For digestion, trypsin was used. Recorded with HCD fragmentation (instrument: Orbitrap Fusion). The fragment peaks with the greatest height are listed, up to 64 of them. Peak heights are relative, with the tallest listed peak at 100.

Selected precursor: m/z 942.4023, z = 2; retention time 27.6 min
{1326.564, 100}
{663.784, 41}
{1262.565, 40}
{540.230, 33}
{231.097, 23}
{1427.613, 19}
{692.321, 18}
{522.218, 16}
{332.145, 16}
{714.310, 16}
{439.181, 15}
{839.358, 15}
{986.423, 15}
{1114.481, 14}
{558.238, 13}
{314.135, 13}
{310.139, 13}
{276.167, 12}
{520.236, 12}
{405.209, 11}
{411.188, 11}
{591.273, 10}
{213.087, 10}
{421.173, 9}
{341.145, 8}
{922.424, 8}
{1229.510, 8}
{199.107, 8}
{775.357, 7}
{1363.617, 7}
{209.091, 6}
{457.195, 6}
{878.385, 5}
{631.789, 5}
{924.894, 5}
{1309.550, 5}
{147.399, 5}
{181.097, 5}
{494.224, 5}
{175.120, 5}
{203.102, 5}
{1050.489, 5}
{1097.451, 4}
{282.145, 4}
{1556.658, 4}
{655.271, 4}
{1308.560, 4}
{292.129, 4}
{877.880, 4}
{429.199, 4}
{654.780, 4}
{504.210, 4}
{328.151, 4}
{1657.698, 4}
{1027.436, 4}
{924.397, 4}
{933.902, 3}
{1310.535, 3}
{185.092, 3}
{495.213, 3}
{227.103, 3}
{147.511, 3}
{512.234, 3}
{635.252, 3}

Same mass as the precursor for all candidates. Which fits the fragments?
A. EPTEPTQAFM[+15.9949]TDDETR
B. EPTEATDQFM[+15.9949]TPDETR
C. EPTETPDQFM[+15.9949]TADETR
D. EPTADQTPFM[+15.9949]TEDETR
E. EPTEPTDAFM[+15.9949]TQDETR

EPTETPDQFM[+15.9949]TADETR (C). For the b and y ions, the match counts are 14 for A, 12 for B, 21 for C, 9 for D and 15 for E.

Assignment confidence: 0.99
Peak annotations: 175.120 (y1); 185.092 (internal PD-CO); 199.107 (a2); 203.102 (internal TE-CO); 209.091 (b2-H2O); 213.087 (internal PD); 227.103 (b2); 231.097 (internal TE); 276.167 (y2); 310.139 (b3-H2O); 314.135 (internal TPD); 328.151 (b3); 332.145 (internal TET); 341.145 (internal PDQ); 405.209 (y3); 429.199 (a4); 439.181 (b4-H2O); 457.195 (b4); 520.236 (y4); 540.230 (b5-H2O); 558.238 (b5); 591.273 (y5); 631.789 (y11-CH4SO++); 635.252 (internal PDQFM[+15.9949]); 654.780 (y11-H2O++); 655.271 (y11-NH3++); 663.784 (y11++); 692.321 (y6); 714.310 (y12++); 775.357 (y7-CH4SO); 839.358 (y7); 877.880 (y15++); 878.385 (y15++ M+1); 922.424 (y8-CH4SO); 986.423 (y8); 1027.436 (b9-H2O); 1050.489 (y9-CH4SO); 1097.451 (y9-NH3); 1114.481 (y9); 1229.510 (y10); 1262.565 (y11-CH4SO); 1308.560 (y11-H2O); 1326.564 (y11); 1363.617 (y12-CH4SO); 1427.613 (y12); 1556.658 (y13); 1657.698 (y14)